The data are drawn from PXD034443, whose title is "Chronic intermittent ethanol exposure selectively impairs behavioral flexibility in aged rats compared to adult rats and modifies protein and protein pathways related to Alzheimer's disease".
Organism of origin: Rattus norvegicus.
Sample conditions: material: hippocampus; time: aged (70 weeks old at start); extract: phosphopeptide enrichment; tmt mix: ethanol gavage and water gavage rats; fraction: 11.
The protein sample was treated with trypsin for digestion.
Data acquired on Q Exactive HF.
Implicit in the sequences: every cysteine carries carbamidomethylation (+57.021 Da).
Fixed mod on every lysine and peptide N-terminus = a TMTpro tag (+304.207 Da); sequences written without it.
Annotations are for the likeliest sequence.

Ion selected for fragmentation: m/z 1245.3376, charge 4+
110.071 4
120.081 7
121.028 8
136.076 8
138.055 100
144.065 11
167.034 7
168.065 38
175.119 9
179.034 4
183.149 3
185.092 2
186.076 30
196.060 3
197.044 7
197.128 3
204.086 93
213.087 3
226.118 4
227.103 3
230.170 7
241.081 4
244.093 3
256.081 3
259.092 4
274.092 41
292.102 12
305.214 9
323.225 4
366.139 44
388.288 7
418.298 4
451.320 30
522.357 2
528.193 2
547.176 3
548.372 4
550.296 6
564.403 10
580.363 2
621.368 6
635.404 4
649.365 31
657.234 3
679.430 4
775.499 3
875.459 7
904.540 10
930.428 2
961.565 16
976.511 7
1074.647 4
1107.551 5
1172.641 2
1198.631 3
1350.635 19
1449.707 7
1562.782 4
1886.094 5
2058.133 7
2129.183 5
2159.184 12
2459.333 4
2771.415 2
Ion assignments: 136.076 -> immonium Y, 305.214 -> whole tag, 451.320 -> y1, 550.296 -> b2, 564.403 -> y2, 621.368 -> a3, 649.365 -> b3, 679.430 -> y3, 875.459 -> b5, 904.540 -> y5, 961.565 -> y6, 976.511 -> b6, 1074.647 -> y7, 1107.551 -> b7, 1350.635 -> b9, 1449.707 -> b10, 1562.782 -> b11, 1886.094 -> y11, 2058.133 -> y13, 2159.184 -> y14
Match: MNVPETMNEVLDMS[Phospho]DDEGEDAITGDTDKYLGPQDLK
Reliability: 85%
Mods: phosphorylation on S14
Error: -2.1 ppm
Explained intensity: 29%
Backbone bonds with an ion: 17 of 35
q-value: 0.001
Measured neutral mass: 4977.321 Da
Stretches of unproven order: M1-N2, P4-E5, N8-E9, D12-I22, G24-D25, T26-Y29, P32-Q33